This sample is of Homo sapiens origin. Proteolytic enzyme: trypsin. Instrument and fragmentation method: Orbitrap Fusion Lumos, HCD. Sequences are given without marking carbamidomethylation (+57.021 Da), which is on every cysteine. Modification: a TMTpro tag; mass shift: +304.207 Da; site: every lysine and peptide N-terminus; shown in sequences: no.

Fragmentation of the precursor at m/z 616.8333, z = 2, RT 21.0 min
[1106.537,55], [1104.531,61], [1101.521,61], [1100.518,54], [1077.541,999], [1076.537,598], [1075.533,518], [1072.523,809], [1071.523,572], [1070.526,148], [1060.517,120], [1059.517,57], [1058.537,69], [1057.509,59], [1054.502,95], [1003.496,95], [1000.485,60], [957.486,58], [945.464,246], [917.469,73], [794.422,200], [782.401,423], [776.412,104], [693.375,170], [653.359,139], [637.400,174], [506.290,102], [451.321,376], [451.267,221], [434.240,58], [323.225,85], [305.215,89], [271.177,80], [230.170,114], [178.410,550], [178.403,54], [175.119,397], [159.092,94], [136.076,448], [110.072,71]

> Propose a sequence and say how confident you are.
SNFEYLR
Certainty: 0.99
Alternatives: none found

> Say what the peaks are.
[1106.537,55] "none", [1104.531,61] "none", [1101.521,61] "none", [1100.518,54] "none", [1077.541,999] "none", [1076.537,598] "none", [1075.533,518] "none", [1072.523,809] "none", [1071.523,572] "none", [1070.526,148] "none", [1060.517,120] "none", [1059.517,57] "none", [1058.537,69] "none", [1057.509,59] "none", [1054.502,95] "none", [1003.496,95] "none", [1000.485,60] "none", [957.486,58] "none", [945.464,246] "b5", [917.469,73] "a5", [794.422,200] "none", [782.401,423] "b4", [776.412,104] "none", [693.375,170] "none", [653.359,139] "b3", [637.400,174] "none", [506.290,102] "b2", [451.321,376] "none", [451.267,221] "y3", [434.240,58] "y3-NH3", [323.225,85] "none", [305.215,89] "cleaved tag", [271.177,80] "y2-NH3", [230.170,114] "none", [178.410,550] "none", [178.403,54] "none", [175.119,397] "y1", [159.092,94] "none", [136.076,448] "immonium Y", [110.072,71] "none"